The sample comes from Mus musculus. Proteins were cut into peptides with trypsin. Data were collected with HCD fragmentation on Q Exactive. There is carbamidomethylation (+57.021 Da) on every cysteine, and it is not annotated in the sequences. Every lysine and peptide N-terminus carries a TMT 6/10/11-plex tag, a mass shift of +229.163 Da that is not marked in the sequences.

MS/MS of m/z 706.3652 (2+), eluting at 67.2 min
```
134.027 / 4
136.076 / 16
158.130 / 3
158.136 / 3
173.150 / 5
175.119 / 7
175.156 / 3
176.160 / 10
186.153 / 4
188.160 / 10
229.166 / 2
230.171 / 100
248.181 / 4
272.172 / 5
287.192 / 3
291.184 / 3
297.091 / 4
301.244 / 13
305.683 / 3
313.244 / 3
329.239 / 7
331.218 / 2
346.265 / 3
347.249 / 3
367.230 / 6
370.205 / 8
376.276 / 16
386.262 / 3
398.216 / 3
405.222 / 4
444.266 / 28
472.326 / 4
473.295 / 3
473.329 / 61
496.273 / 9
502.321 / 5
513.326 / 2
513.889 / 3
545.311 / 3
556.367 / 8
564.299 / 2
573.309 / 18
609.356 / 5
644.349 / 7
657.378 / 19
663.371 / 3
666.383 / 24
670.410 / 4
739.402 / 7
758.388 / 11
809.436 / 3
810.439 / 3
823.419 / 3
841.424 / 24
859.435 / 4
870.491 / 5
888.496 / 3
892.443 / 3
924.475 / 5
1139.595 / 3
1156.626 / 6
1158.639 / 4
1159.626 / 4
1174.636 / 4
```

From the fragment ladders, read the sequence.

Precursor at m/z 706.3652 and 2+, hence neutral mass 1410.716 Da.

b fragments, read from the N-terminus, starting with one proton (1.007):
b1 329.239: +328.232 = V with the terminal +229.16
b2 444.266: +115.027 = D
b3 573.309: +129.043 = E
b4 644.349: +71.040 = A
b5 758.388: +114.039 = N
From the final b ion to the whole peptide (MH+ minus water): 635.32 = a gap, left open

The steps fix VDEAN<635.32>, where a mass stands for residues that they leave open.

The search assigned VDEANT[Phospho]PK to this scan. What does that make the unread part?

635.32: T[Phospho]PK[TMT6plex], 635.325 by calculation
Whole peptide: calculated 1410.716 Da, measured 1410.716.

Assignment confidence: high, 99%
Marked peaks: [(376.276, "y1"), (473.329, "y2"), (329.239, "b1"), (444.266, "b2"), (573.309, "b3"), (644.349, "b4"), (758.388, "b5"), (556.367, "y3-H3PO4"), (670.410, "y4-H3PO4"), (870.491, "y6-H3PO4"), (841.424, "b6-H3PO4"), (301.244, "a1"), (545.311, "a3"), (657.378, "parent-H3PO4++"), (230.171, "cleaved tag")]